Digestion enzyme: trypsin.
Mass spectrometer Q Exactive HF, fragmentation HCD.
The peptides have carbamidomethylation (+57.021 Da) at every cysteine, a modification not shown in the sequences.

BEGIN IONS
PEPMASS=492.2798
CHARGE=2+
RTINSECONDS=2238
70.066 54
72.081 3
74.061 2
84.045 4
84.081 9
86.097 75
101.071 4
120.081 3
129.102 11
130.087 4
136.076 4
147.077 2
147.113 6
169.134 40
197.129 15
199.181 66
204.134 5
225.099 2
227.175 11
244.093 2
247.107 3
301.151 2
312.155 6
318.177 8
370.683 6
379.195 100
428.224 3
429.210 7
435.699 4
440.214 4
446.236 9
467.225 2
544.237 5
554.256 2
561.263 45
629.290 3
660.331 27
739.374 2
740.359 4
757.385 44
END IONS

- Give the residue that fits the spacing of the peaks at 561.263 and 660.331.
  Here the gap is 99.068, a match for valine (V) with its residue mass of 99.068.

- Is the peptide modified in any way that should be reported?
  No reportable modification.

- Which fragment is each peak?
  379.195 y7^2+, 86.097 immonium L/I, 199.181 a2, 70.066 immonium P, 561.263 y5, 757.385 y7, 169.134 internal PV-28, 660.331 y6, 197.129 internal PV, 227.175 b2, 129.102 y1-18, 84.081 immonium K-17, 446.236 y4, 318.177 y3, 429.210 y4-17, 312.155 internal PVD, 370.683 y7-17^2+, 147.113 y1, 204.134 y2, 544.237 y5-17, 84.045 immonium Q-17, 740.359 y7-17, 440.214 internal PVDQ, 130.087 y1-17, 101.071 immonium Q, 72.081 immonium V, 428.224 y4-18, 244.093 internal DQ, 554.256 internal PVDQN, 301.151 y3-17, 739.374 y7-18

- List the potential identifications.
  LIPVDQNGK - 99%

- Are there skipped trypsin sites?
  No missed cleavages.

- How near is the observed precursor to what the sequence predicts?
  We calculate m/z 492.2796, so the error is +0.3 ppm.